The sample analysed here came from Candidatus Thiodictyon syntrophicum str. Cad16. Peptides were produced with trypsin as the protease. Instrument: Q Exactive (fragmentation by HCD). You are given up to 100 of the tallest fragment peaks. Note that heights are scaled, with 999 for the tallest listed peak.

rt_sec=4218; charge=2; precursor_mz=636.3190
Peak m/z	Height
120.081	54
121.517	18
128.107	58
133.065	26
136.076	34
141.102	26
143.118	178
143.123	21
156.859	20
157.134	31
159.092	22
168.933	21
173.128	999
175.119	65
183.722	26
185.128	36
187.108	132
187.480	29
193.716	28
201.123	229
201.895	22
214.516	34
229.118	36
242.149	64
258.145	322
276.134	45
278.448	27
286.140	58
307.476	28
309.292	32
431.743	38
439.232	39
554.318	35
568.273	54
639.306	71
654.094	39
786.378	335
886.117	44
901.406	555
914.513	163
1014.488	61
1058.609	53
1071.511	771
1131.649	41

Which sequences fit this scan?
SIGIDFAEYTR (firm)

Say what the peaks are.
173.128 (a2), 1071.511 (y9), 901.406 (y7), 786.378 (y6), 258.145 (b3), 201.123 (b2), 639.306 (y5), 175.119 (y1), 1014.488 (y8), 286.140 (internal GID), 568.273 (y4), 120.081 (immonium F), 439.232 (y3), 229.118 (internal ID), 136.076 (immonium Y)

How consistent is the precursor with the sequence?
The m/z calculates to 636.3170, so the error is +3.2 ppm.

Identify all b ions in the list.
b2 and b3.